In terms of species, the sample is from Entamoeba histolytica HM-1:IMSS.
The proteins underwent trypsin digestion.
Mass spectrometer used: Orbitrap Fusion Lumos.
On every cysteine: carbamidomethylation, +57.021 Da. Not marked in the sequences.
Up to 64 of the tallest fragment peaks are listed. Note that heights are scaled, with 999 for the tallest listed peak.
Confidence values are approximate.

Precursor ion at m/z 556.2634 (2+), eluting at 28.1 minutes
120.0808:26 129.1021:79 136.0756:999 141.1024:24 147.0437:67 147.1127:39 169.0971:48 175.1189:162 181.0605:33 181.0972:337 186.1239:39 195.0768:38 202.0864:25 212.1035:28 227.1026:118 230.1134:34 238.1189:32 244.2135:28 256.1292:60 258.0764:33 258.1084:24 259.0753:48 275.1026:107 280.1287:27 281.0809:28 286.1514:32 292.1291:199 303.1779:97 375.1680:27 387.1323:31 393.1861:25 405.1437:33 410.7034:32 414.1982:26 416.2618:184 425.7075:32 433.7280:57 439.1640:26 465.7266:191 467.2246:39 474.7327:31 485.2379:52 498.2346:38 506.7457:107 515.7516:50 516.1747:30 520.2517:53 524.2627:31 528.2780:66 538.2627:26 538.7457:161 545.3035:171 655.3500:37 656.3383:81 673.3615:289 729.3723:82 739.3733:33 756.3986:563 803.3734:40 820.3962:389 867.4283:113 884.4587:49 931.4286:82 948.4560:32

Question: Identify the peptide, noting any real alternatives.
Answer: YQM(ox)QELQR 99%

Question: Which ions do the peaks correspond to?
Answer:
imm Y: 136.0756
y1: 175.1189
internal QE-CO: 230.1134
internal QE: 258.1084
b2-NH3: 275.1026
y2-NH3: 286.1514
b2: 292.1291
y2: 303.1779
b3-CH4SO: 375.1680
internal M(ox)QE-H2O: 387.1323
internal M(ox)QE: 405.1437
y6++: 410.7034
y3: 416.2618
b3: 439.1640
y7-H2O++: 465.7266
y7++: 474.7327
prec-CH4SO++: 524.2627
y4-NH3: 528.2780
y4: 545.3035
y5-H2O: 655.3500
y5-NH3: 656.3383
y5: 673.3615
y6-CH4SO: 756.3986
y6-NH3: 803.3734
y6: 820.3962
y7-CH4SO: 884.4587
y7-NH3: 931.4286
y7: 948.4560

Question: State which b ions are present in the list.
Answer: b2 and b3.

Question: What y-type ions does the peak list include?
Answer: y1, y2, y3, y4, y5, y6 and y7.

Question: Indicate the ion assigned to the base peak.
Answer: The peak at m/z 136.0756 is the ion imm Y, which here means the immonium ion of tyrosine.

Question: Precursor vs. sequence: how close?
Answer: The calculated m/z comes out at 556.2637, for an error of -0.5 ppm.